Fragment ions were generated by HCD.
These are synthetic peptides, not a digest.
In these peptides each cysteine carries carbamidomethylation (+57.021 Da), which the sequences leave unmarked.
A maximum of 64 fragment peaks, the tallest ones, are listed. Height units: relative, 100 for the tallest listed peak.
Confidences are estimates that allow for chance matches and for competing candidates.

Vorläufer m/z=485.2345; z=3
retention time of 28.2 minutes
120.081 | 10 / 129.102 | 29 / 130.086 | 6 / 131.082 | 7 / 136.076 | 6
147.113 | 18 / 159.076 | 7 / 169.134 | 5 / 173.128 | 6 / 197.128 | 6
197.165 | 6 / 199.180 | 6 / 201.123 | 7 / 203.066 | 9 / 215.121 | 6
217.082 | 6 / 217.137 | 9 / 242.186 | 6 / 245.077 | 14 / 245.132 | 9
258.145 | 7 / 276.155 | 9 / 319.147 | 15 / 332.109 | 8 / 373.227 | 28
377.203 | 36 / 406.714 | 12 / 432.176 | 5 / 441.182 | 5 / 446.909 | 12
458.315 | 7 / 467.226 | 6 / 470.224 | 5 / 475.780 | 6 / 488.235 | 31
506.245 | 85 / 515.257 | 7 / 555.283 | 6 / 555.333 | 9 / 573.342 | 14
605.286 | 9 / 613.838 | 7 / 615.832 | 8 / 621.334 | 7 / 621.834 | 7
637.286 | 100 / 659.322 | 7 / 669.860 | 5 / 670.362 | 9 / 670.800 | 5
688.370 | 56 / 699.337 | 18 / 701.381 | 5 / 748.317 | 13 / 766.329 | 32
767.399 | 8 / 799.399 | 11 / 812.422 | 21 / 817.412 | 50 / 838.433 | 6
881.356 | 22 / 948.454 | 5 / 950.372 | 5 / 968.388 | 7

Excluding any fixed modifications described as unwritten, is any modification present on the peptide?
No modifications to list.

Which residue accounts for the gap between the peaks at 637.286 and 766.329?
Delta = 129.043; match: glutamate (E) (residue mass 129.043).

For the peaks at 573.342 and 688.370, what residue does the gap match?
That is a gap of 115.028, so it matches aspartate (D) (residue mass 115.027).

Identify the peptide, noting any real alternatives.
{"KIMLSDEMETEK": "99%"}

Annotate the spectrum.
y1-H2O (129.102), y1-NH3 (130.086), y1 (147.113), LS-CO internal (173.128), LS internal (201.123), SD internal (203.066), DE-CO internal (217.082), IM-CO internal (217.137), b2 (242.186), DE internal (245.077), IM internal (245.132), y2-H2O (258.145), y2 (276.155), y5(2+) (319.147), SDE internal (332.109), b3 (373.227), y3 (377.203), y7-H2O(2+) (432.176), y7(2+) (441.182), y4-H2O (488.235), y4 (506.245), b5-H2O (555.333), b5 (573.342), y5 (637.286), b6-H2O (670.362), b6 (688.370), y6-H2O (748.317), y6 (766.329), b7-H2O (799.399), b7 (817.412), y7 (881.356), b8 (948.454), y8-H2O (950.372), y8 (968.388)

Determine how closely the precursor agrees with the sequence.
With a calculated m/z of 485.2353, the error comes to -1.6 ppm.